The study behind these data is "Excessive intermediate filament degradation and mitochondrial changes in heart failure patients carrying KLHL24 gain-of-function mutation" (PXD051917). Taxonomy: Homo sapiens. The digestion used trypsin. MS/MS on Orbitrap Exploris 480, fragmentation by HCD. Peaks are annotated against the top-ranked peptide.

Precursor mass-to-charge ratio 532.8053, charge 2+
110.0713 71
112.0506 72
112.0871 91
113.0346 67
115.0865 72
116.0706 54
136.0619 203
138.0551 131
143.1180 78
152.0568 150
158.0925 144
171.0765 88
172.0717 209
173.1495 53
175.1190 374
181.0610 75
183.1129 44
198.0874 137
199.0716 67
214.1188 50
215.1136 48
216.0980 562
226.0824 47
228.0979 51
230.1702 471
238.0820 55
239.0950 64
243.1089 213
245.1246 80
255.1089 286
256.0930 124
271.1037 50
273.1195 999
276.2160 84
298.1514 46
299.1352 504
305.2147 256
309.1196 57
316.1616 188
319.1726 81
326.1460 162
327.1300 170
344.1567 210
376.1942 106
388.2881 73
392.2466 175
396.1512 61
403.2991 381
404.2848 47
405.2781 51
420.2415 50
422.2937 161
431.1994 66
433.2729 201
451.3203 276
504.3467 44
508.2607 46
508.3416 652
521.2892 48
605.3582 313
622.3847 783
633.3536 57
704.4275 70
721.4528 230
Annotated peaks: 273.1195 b3, 622.3847 y3, 508.3416 y2, 216.0980 b2, 605.3582 y3-17, 255.1089 b3-18, 451.3203 y1, 305.2147 intact tag, 721.4528 y4, 243.1089 internal-NGA, 344.1567 b4, 172.0717 internal-NG, 316.1616 a4, 327.1300 b4-17, 326.1460 b4-18, 198.0874 b2-18, 256.0930 b3-17, 245.1246 a3, 704.4275 y4-17, 199.0716 b2-17, 214.1188 internal-VN
Candidates:
  TNGAVNGK[+304.2071] (confidence 99%)
Chemical formula: C38[13C]7H78N12[15N]2O15
Error: +1.3 ppm
Bonds covered: 6 of 7
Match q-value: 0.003
Protein's organism: Homo sapiens
Precursor neutral mass: 1063.596 Da